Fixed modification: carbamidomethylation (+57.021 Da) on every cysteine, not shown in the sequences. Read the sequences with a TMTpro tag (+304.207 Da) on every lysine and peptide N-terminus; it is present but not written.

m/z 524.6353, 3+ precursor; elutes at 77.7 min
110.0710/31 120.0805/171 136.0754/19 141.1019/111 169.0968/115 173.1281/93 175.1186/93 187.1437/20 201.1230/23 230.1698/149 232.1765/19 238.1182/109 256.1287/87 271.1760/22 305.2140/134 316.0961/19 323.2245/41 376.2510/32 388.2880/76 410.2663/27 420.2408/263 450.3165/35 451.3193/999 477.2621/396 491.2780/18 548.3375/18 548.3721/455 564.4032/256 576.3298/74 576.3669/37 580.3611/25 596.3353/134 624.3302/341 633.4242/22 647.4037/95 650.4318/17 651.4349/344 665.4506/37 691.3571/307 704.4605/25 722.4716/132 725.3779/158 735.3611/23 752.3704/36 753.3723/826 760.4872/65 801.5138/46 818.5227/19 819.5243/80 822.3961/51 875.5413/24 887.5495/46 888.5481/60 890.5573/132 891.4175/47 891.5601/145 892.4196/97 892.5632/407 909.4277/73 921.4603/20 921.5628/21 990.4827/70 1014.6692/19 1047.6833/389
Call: N[Deamidated]GFEPASLK, high
Modifications: deamidation on N1; Formula: C59[13C]14H116N12[15N]4O21; Calculated mass: 1570.8852 Da; Mass error: -0.7 ppm; Intensity explained: 60%; Cleavages seen: 8 of 8; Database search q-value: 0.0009; Observed mass: 1570.884 Da; Residues the ladder does not order: none
Assignments: 451.3193: y1, 564.4032: y2, 651.4349: y3, 722.4716: y4, 819.5243: y5, 410.2663: y5++, 420.2408: b1, 477.2621: b2, 624.3302: b3, 753.3723: b4, 921.4603: b6, 633.4242: y3-H2O, 704.4605: y4-H2O, 801.5138: y5-H2O, 735.3611: b4-H2O, 990.4827: b7-H2O, 596.3353: a3, 725.3779: a4, 141.1019: internal PA-CO, 169.0968: internal PA, 173.1281: internal SL-CO, 201.1230: internal SL, 238.1182: internal PAS-H2O, 256.1287: internal PAS, 120.0805: imm(F), 305.2140: tag ion

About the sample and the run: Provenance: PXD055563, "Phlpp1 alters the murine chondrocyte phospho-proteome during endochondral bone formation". The sample comes from Mus musculus. Sample details: material: chondrocytes; extract: total protein (unenriched); fraction: 02. The proteins had been digested by trypsin. Note that the instrument was Orbitrap Fusion Lumos.